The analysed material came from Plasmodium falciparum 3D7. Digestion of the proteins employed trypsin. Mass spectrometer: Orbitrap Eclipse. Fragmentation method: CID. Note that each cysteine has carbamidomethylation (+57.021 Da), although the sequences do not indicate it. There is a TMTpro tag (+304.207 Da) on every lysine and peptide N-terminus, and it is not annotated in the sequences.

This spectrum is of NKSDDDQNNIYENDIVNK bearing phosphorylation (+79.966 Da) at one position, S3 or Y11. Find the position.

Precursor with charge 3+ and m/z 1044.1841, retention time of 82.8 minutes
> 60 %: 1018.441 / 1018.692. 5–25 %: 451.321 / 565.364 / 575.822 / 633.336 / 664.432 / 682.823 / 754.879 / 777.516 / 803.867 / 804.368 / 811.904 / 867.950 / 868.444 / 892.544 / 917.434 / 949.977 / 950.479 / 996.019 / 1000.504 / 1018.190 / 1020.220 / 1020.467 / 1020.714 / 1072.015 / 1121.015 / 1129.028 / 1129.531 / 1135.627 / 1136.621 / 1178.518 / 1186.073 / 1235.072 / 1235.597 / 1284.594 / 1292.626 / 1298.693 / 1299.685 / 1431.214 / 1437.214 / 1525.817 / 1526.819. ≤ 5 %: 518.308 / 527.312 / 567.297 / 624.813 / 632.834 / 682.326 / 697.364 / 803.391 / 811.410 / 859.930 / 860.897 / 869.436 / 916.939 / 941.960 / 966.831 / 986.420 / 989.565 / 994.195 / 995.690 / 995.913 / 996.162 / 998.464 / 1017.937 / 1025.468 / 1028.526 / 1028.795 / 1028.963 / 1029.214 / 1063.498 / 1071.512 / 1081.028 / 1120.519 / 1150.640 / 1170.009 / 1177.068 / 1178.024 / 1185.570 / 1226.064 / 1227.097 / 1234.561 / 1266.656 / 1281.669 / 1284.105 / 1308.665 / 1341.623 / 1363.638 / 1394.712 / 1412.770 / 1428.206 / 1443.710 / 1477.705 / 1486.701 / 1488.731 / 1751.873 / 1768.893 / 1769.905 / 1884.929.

S3 fits b6 2+ at 682.326, y8 at 1298.693 and y10 at 1525.817; the alternative, Y11, fails to. The modification lies on S3, hence NKS[Phospho]DDDQNNIYENDIVNK.

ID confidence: 0.99
Peak labels: 451.321 y1, 565.364 y2, 664.432 y3, 777.516 y4, 892.544 y5, 1135.627 y7, 1298.693 y8, 1525.817 y10, 567.297 b4 2+, 624.813 b5 2+, 1363.638 b6, 682.326 b6 2+, 916.939 b10 2+, 998.464 b11 2+, 989.565 y6-NH3, 1281.669 y8-NH3, 518.308 b4-H3PO4 2+, 1150.640 b5-H3PO4, 575.822 b5-H3PO4 2+, 633.336 b6-H3PO4 2+, 697.364 b7-H3PO4 2+, 811.410 b9-H3PO4 2+, 867.950 b10-H3PO4 2+, 682.823 b6 2+ iso1, 868.444 b10-H3PO4 2+ iso1, 917.434 b10 2+ iso1, 1136.621 y7 iso1, 1526.819 y10 iso1